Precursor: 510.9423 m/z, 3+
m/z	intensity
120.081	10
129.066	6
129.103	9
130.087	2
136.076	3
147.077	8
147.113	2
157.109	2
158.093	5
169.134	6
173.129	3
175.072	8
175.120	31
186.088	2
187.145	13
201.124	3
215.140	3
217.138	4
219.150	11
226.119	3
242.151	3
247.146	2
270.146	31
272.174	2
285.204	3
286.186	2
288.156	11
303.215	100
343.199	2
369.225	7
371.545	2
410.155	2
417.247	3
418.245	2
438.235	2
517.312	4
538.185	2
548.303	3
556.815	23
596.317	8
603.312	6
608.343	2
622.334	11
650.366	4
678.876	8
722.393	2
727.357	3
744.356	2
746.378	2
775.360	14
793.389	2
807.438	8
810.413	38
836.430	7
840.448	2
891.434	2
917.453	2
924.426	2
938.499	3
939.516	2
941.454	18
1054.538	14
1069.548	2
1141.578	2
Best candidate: SSLMPLRNDVDKR, very strong, 99%
PTMs: none | Elemental formula: C63H111N21O21S | Monoisotopic mass: 1529.7984 Da | Precursor error: +4.3 ppm | Protein match: Solute carrier family 2, facilitated glucose transporter member 12 (SLC2A12, Q8TD20) | Residues: 417-429 | Measured neutral mass: 1529.805 Da | Residues whose order the peaks leave open: P5-R7, N8-D9
Peak identities: 147.077 is a2, 157.109 is y1-H2O, 158.093 is y1-NH3, 173.129 is internal SL-CO, 175.072 is b2, 175.120 is y1, 201.124 is internal SL, 270.146 is b3-H2O, 285.204 is y2-H2O, 286.186 is y2-NH3, 288.156 is b3, 303.215 is y2, 343.199 is internal VDK, 418.245 is y3, 517.312 is y4, 548.303 is y9-NH3^2, 556.815 is y9^2, 596.317 is internal PLRND, 622.334 is y10^2, 678.876 is y11^2, 722.393 is y12^2, 746.378 is y6

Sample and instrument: The sample analysed here came from Homo sapiens. The enzyme used for digestion was trypsin. The fragments were produced by HCD.